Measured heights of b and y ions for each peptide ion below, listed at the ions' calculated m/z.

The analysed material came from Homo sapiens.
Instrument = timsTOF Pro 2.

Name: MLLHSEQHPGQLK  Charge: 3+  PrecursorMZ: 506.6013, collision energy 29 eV
245.132(66%) [b2]
340.198(37%) [y6^2]
358.216(7%) [b3]
445.277(80%) [y4]
468.749(39%) [y8^2]
495.275(20%) [b4]
512.265(52%) [y9^2]
542.330(74%) [y5]
565.774(7%) [b10^2]
580.794(100%) [y10^2]
637.336(18%) [y11^2]
679.389(25%) [y6]
693.878(31%) [y12^2]
711.349(28%) [b6]
839.408(19%) [b7]
936.490(17%) [y8]
1023.522(28%) [y9]

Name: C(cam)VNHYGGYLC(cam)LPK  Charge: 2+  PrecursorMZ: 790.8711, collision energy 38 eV
244.166(54%) [y2]
260.106(44%) [b2]
357.250(23%) [y3]
374.149(100%) [b3]
511.208(75%) [b4]
630.364(10%) [y5]
674.271(31%) [b5]
731.293(23%) [b6]
788.314(43%) [b7]
850.449(40%) [y7]
907.471(50%) [y8]
951.378(13%) [b8]
1064.462(15%) [b9]
1070.534(20%) [y9]
1207.593(28%) [y10]
1224.492(46%) [b10]
1321.636(22%) [y11]
1337.577(36%) [b11]

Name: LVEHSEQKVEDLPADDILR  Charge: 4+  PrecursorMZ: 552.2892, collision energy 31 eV
401.287(30%) [y3]
476.248(26%) [b8^2]
516.314(100%) [y4]
590.304(53%) [b10^2]
631.341(43%) [y5]
647.817(49%) [b11^2]
702.378(49%) [y6]
799.431(14%) [y7]
1179.600(36%) [b10]

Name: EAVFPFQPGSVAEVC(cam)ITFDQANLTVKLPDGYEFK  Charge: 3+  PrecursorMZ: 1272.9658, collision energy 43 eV
300.155(100%) [b3]
447.224(94%) [b4]
819.404(33%) [b7]
1096.567(32%) [y9]
1458.726(24%) [b14]
1499.747(49%) [y27^2]
1637.310(53%) [y29^2]

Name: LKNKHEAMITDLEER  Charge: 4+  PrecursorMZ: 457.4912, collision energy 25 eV
304.162(77%) [y2]
375.716(30%) [b6^2]
411.235(5%) [b7^2]
433.204(100%) [y3]
476.755(38%) [b8^2]
533.297(42%) [b9^2]
546.288(42%) [y4]
583.821(50%) [b10^2]
621.383(11%) [b5]
641.335(30%) [b11^2]
661.315(19%) [y5]
750.426(25%) [b6]
762.363(5%) [y6]
821.463(17%) [b7]
875.447(25%) [y7]
952.503(12%) [b8]

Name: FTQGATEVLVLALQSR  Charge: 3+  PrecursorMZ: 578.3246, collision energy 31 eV
390.210(54%) [y3]
503.294(90%) [y4]
505.241(41%) [b5]
574.331(77%) [y5]
606.288(12%) [b6]
687.415(63%) [y6]
735.331(57%) [b7]
786.483(100%) [y7]
834.399(12%) [b8]
899.567(12%) [y8]
947.483(33%) [b9]
998.636(24%) [y9]
1046.552(24%) [b10]

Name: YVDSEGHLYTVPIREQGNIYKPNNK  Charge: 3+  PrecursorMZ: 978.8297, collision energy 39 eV
472.251(59%) [y4]
594.241(35%) [b5]
788.321(31%) [b7]
885.487(35%) [y15^2]
936.010(59%) [y16^2]
944.465(83%) [b16^2]
1142.614(37%) [y19^2]
1171.124(37%) [y20^2]
1232.119(100%) [b21^2]
1264.584(54%) [b11]
1336.675(18%) [y23^2]

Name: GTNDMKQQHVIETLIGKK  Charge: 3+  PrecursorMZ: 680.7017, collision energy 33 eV
332.229(24%) [y3]
388.174(13%) [b7^2]
445.313(57%) [y4]
451.289(18%) [y8^2]
519.187(5%) [b5]
520.733(100%) [b9^2]
558.397(24%) [y5]
569.353(14%) [y10^2]
570.267(26%) [b10^2]
626.809(28%) [b11^2]
633.382(35%) [y11^2]
647.282(5%) [b6]
659.445(24%) [y6]
691.330(30%) [b12^2]
697.412(10%) [y12^2]
741.854(12%) [b13^2]
761.459(27%) [y13^2]
775.340(46%) [b7]
788.488(70%) [y7]
826.979(27%) [y14^2]
854.938(10%) [b15^2]
883.449(25%) [b16^2]
884.493(30%) [y15^2]
901.572(60%) [y8]
903.399(31%) [b8]
941.514(23%) [y16^2]
1000.640(10%) [y9]
1040.458(18%) [b9]
1137.699(12%) [y10]
1139.526(10%) [b10]
1265.758(19%) [y11]

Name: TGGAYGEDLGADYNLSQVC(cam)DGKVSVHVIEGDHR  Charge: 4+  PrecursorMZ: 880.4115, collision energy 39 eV
287.135(12%) [b4]
312.178(48%) [y2]
450.198(11%) [b5]
481.744(74%) [y8^2]
484.226(67%) [y4]
613.269(100%) [y5]
636.262(45%) [b7]
716.886(38%) [y13^2]
726.353(35%) [y6]
774.400(28%) [y14^2]
854.415(68%) [y15^2]
864.373(47%) [b9]
992.432(48%) [b11]
1011.495(23%) [y18^2]
1068.037(34%) [y19^2]
1107.459(45%) [b12]
1247.649(12%) [y11]
1264.103(22%) [y22^2]
1299.622(48%) [y23^2]
1328.133(23%) [y24^2]
1384.565(52%) [b14]
1497.649(12%) [b15]

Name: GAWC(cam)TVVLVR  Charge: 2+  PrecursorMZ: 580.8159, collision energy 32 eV
274.187(53%) [y2]
315.145(64%) [b3]
387.271(76%) [y3]
486.340(55%) [y4]
585.408(14%) [y5]
686.456(100%) [y6]
774.360(23%) [b7]
846.487(85%) [y7]
1032.566(16%) [y8]

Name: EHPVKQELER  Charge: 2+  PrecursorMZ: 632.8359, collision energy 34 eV
267.109(100%) [b2]
417.246(31%) [y3]
463.230(29%) [b4]
546.288(38%) [y4]
674.347(88%) [y5]
802.442(43%) [y6]
848.426(35%) [b7]
901.510(28%) [y7]
998.563(96%) [y8]
1090.553(51%) [b9]